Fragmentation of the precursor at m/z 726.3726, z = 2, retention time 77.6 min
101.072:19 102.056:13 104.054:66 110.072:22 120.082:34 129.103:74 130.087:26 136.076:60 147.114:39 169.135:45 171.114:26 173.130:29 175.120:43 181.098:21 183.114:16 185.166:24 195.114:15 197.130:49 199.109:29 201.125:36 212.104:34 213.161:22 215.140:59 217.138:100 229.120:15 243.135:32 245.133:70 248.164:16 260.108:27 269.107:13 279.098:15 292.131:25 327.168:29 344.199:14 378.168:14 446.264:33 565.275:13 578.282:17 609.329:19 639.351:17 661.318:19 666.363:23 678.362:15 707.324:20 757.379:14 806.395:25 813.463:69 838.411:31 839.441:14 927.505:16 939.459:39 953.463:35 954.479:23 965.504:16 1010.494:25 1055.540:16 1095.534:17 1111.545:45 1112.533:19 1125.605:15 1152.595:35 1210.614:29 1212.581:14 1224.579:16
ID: IDDEELKYPTTK
Match probability: 65%
Close rivals: none found
Measured neutral mass: 1450.731 Da
Ion assignments:
| m/z | ion |
|---|---|
| 129.103 | y1-H2O |
| 136.076 | imm. Y |
| 147.114 | y1 |
| 201.125 | a2 |
| 446.264 | y4 |
| 130.087 | y1-NH3 |
| 609.329 | y5 |
| 661.318 | y11-NH3++ |
| 248.164 | y2 |
| 229.120 | b2 |
| 102.056 | imm. E |

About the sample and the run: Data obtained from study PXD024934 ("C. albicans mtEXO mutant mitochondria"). Derived from Candida albicans. The study examines how loss of the main mitochondrial RNA-degrading complex (mtEXO) changes the mitochondrial proteome of Candida albicans. Proteins from mitochondria isolated from mutant and control strains were compared by LC-MS/MS. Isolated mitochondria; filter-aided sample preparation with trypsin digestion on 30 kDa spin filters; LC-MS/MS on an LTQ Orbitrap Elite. Sample details: material: isolated mitochondria; extract: FASP trypsin digest. Enzyme: trypsin. The peptide ions were fragmented by HCD; the mass spectrometer was LTQ Orbitrap Elite.